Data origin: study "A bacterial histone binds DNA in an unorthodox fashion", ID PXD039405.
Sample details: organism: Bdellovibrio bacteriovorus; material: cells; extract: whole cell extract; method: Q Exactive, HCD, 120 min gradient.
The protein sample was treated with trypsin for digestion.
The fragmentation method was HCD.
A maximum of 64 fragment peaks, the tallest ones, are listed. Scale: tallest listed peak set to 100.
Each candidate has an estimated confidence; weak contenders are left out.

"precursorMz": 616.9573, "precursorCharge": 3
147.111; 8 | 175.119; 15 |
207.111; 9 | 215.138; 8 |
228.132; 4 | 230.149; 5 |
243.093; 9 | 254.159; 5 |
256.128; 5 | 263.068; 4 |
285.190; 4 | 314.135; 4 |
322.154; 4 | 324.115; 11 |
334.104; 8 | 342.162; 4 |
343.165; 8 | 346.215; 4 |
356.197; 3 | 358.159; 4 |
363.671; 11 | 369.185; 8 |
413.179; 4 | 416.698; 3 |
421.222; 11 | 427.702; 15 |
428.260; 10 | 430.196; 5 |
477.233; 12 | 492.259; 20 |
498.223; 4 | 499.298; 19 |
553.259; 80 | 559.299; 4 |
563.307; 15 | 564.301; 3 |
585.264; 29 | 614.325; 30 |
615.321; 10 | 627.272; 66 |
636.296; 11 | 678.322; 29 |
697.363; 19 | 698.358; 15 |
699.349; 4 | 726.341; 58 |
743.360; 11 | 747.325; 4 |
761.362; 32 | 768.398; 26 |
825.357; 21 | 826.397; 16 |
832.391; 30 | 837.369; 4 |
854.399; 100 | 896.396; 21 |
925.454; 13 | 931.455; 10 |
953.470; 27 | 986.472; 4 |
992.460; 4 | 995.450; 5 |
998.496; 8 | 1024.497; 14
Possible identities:
1. RPDEEVQVAM(ox)DAAVM(ox)R - near certain
Calculated mass: 1847.8506 Da
Precursor error: -0.3 ppm
Cleavages seen: 14 of 15
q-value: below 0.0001
Measured neutral mass: 1847.850 Da
Order not fixed by the main ion series: R1-P2
Assignments: y1 = 175.119, internal VQ = 228.132, b2 = 254.159, internal M(ox)D = 263.068, b5++ = 314.135, y2 = 322.154, internal AM(ox)D = 334.104, internal EEV = 358.159, b6++ = 363.671, b3 = 369.185, y7++ = 413.179, y3 = 421.222, b7++ = 427.702, y4-CH4SO = 428.260, b8++ = 477.233, y4 = 492.259, b4 = 498.223, y5-CH4SO = 499.298, y10-H2O++ = 553.259, y5 = 563.307, y6-CH4SO = 614.325, b5 = 627.272, y6 = 678.322, b6 = 726.341, y7-CH4SO = 761.362, y7 = 825.357, y8-CH4SO = 832.391, b7-NH3 = 837.369, b7 = 854.399, y8 = 896.396, b8 = 953.470, y9 = 995.450, b9 = 1024.497